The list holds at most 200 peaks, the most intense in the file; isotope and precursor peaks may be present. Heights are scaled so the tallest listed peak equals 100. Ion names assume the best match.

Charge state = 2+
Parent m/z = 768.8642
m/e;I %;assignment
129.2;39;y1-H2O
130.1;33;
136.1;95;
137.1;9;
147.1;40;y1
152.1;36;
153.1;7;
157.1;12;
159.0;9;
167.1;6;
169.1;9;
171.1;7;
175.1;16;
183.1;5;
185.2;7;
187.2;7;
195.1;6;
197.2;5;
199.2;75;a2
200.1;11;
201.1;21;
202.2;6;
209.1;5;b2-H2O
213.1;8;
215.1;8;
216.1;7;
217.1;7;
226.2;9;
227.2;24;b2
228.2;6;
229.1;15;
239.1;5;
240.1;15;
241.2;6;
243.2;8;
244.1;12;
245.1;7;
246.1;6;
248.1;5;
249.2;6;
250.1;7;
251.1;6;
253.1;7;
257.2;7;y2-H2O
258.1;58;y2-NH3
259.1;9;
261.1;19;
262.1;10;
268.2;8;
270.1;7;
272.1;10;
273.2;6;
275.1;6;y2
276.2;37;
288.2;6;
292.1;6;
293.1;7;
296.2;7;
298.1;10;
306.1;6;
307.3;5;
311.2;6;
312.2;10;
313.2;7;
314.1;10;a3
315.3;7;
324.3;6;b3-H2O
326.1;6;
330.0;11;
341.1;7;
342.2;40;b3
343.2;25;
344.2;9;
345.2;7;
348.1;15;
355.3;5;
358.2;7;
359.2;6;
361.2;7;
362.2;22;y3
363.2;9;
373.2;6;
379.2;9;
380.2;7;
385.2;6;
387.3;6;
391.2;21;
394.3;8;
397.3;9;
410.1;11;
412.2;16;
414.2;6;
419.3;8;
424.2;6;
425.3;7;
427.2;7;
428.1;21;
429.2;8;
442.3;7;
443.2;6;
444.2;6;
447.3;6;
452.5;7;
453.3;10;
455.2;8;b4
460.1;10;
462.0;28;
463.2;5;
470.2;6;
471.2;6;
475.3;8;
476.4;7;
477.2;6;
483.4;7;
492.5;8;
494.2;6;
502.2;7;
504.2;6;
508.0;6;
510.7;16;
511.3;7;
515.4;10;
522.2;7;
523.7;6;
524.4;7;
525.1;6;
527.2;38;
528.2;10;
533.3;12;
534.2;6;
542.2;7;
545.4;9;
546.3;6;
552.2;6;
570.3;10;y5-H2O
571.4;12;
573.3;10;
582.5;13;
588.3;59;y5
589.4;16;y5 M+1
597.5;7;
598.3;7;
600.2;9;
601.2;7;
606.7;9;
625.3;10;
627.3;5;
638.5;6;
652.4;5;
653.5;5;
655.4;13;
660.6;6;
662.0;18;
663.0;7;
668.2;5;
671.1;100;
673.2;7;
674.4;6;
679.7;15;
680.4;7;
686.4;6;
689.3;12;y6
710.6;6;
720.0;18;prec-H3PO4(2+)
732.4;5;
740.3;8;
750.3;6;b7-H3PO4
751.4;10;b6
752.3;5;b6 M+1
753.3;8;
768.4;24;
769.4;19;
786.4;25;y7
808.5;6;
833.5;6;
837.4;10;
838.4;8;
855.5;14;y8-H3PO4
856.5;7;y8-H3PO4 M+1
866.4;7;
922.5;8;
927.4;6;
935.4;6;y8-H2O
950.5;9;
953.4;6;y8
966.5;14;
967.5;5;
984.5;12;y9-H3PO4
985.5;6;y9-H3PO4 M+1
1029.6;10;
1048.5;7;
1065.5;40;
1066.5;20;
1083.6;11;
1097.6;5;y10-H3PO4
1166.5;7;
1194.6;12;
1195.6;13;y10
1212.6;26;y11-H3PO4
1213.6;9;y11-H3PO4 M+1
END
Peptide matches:
1) LIDLES[+79.9663]PTPESQK | firm
Modifications: phosphorylation on S6; Monoisotopic mass: 1535.7120 Da; Explained intensity: 25%; Bond coverage: 10 of 12; Protein match: Signal-induced proliferation-associated 1-like protein 1 (Sipa1l1, Q8C0T5); Precursor neutral mass: 1535.714 Da

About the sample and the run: The biological source of the sample is Mus musculus. Instrument of acquisition: Orbitrap Fusion Lumos. Fragment masses are of low resolution, good to about 0.5 m/z.